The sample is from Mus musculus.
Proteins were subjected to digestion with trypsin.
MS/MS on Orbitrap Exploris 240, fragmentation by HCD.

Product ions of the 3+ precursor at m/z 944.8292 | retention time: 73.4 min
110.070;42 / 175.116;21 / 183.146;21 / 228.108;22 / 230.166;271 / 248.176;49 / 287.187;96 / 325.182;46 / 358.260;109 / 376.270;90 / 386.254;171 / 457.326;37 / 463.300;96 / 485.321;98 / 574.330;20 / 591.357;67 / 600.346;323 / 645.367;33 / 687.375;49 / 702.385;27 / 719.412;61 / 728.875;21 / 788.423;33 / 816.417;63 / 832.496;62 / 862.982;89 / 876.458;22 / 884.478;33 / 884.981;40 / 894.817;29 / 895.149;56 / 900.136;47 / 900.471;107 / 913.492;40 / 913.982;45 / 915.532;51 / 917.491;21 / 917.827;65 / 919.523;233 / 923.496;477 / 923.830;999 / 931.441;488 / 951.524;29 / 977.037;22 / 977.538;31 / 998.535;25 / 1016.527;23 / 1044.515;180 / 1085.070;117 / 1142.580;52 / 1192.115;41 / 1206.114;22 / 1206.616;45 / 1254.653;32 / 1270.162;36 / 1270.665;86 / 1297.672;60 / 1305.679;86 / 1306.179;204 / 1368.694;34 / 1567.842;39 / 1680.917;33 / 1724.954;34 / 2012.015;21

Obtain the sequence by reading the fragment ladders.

The 3+ precursor ion, m/z 944.8292, has neutral mass 2831.466 Da.

y series, reading in from the C-terminus, initial value water plus a proton (19.018):
y1 376.270: +357.252 = K(+229.16)
y2 463.300: +87.030 = S
y3 591.357: +128.057 = Q
y4 719.412: +128.055 = Q
y5 832.496: +113.084 = L/I
Beyond the last y ion, up to the whole peptide (MH+): 1999.98 = a gap, not read here

Beginning at a proton (1.007), read the b ions from the N-terminus:
b1 287.187: +286.180 = G with the terminal +229.16
b2 386.254: +99.067 = V
b3 485.321: +99.067 = V
b4 600.346: +115.025 = D
b5 687.375: +87.029 = S
b6 816.417: +129.042 = E
b7 931.441: +115.024 = D
b8 1044.515: +113.074 = L/I
b10 1254.653: +210.138 = perhaps L/I + P (order unknown)
b11 1368.694: +114.041 = N

b 1368.694 plus y 832.496 differs from the neutral mass plus two protons by 632.29 = a gap, not read here

Result: [+229.1629]-GVVDSEDL{210.138}N{632.29}LQQSK[+229.1629], incomplete where a mass is shown. Any L could be I.

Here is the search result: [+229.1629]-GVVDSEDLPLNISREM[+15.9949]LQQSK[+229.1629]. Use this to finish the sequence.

Gap 210.138 -> PL (210.137)
Gap 632.29 -> ISREM[+15.9949] (632.295)
Its calculated mass is 2831.510 Da, and the precursor gives 2831.466.

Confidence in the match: very high, 99%
Fragment matches: 230.17: tag ion, 287.19: b1, 325.18: int PLN, 358.26: a2, 376.27: y1, 386.25: b2, 457.33: a3, 463.30: y2, 485.32: b3, 574.33: y3-NH3, 591.36: y3, 600.35: b4, 687.38: b5, 702.39: y4-NH3, 719.41: y4, 788.42: a6, 816.42: b6, 832.50: y5, 915.53: y6-CH4SO, 919.52: y14-CH4SO++, 923.50: parent-CH4SO+++, 923.83: parent-CH4SO+++ isotope, 931.44: b7, 951.52: y14++, 1016.53: a8, 1044.52: b8, 1254.65: b10, 1368.69: b11, 1724.95: y13-CH4SO